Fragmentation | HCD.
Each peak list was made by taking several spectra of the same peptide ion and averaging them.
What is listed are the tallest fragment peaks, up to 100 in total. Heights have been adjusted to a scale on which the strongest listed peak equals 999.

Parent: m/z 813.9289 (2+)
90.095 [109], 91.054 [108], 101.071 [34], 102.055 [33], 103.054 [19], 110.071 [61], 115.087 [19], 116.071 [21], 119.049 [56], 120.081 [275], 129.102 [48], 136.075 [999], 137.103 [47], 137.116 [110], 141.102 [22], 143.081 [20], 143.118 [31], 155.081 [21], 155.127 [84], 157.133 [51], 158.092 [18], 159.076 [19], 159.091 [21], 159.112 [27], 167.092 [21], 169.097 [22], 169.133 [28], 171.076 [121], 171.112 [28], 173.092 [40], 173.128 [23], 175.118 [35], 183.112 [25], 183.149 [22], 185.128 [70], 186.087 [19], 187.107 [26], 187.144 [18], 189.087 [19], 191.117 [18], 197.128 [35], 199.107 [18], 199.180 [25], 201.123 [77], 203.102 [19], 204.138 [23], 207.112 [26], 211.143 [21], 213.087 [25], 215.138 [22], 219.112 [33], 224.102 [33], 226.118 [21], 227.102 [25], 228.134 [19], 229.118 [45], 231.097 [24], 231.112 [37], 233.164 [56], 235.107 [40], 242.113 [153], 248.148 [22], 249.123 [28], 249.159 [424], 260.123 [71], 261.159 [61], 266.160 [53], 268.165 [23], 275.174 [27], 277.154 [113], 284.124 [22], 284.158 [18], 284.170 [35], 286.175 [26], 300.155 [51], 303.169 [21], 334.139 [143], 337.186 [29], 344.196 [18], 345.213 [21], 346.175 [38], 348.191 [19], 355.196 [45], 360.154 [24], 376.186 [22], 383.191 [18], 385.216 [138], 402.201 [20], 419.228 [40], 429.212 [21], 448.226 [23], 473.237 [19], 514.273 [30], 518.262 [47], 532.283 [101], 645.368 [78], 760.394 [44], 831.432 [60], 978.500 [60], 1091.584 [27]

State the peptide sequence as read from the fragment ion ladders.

The 2+ precursor at m/z 813.9289 corresponds to a neutral mass of 1625.843 Da.

From a start of water plus a proton (19.018), the y ions read from the C-terminal end:
y1 155.127: +136.109 = K(+8.01)
y2 284.170: +129.043 = E
y3 385.216: +101.046 = T
y4 532.283: +147.067 = F
y5 645.368: +113.085 = L/I
y6 760.394: +115.026 = D
y7 831.432: +71.038 = A
y8 978.500: +147.068 = F
y9 1091.584: +113.084 = L/I
MH+ exceeds the last y ion by 535.27, corresponding to a gap, not read here

So far the sequence reads <535.27>LFADLFTEK[+8.0142], with masses in place of the unread parts. Read L as L or I.

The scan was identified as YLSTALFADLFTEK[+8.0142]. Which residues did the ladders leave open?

535.27 Da is YLSTA, whose residues add up to 535.264.
Total: 1625.843 Da calculated, 1625.843 Da from the precursor.

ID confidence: very strong, 99%
Marked peaks:
136.075 imm(Y)
249.159 a_2
120.081 imm(F)
242.113 int(STA-H2O)
334.139 int(FAD)
385.216 y_3
171.076 int(ST-H2O)
277.154 b_2
137.116 y_1-H2O
532.283 y_4
155.127 y_1
645.368 y_5
201.123 int(LS)
260.123 int(STA)
185.128 int(AL)
261.159 int(LF)
978.500 y_8
831.432 y_7
233.164 int(LF-CO)
266.160 y_2-H2O
300.155 int(ADL)
157.133 int(AL-CO)
518.262 b_5-H2O
229.118 int(DL)
760.394 y_6
173.092 int(TA)
346.175 b_3-H2O
231.112 int(FT-H2O)
284.170 y_2
102.055 imm(E)
219.112 int(FA)
514.273 y_4-H2O
249.123 int(FT)
1091.584 y_9
286.175 int(TAL)
183.112 int(LS-H2O)
213.087 int(TE-H2O)
231.097 int(TE)
268.165 int(TAL-H2O)
173.128 int(LS-CO)
376.186 int(DLF)
155.081 int(TA-H2O)
203.102 int(TE-CO)
189.087 int(ST)
191.117 int(FA-CO)